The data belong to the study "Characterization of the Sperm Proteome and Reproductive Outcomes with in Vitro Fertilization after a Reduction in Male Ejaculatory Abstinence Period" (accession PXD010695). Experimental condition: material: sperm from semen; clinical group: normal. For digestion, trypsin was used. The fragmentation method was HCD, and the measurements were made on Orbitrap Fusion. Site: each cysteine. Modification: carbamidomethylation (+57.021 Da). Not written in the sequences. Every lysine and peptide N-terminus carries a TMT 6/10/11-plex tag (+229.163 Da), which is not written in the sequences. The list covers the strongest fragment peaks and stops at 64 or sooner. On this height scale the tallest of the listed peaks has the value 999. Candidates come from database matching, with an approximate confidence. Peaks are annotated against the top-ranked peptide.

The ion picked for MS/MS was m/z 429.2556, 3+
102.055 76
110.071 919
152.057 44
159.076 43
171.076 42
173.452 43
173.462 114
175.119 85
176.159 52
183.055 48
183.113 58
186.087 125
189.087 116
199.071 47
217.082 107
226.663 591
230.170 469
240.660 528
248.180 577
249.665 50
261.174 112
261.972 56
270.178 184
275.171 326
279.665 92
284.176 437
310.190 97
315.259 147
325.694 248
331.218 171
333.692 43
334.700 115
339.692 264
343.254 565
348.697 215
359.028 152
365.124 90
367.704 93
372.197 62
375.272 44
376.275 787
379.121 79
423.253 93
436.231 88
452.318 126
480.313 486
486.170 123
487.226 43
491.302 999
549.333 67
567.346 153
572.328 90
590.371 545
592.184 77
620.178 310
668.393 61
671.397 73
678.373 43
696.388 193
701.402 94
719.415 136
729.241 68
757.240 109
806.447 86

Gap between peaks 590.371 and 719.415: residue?
Subtraction gives 129.044, which matches the residue mass of glutamate (E) (129.043).

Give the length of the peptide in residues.
It has 7 residues.

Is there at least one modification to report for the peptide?
No.

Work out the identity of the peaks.
376.275 [y1], 491.302 [y2], 590.371 [y3], 719.415 [y4], 806.447 [y5], 343.254 [b1], 480.313 [b2], 240.660 [b2^2], 567.346 [b3], 284.176 [b3^2], 696.388 [b4], 348.697 [b4^2], 701.402 [y4-H2O], 549.333 [b3-H2O], 275.171 [b3-H2O^2], 678.373 [b4-H2O], 339.692 [b4-H2O^2], 315.259 [a1], 452.318 [a2], 668.393 [a4], 423.253 [parent-H2O^3], 189.087 [internal SE-CO], 199.071 [internal SE-H2O], 217.082 [internal SE], 102.055 [imm(E)], 110.071 [imm(H)], 230.170 [cleaved tag]

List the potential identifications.
  LHSEVDK	99%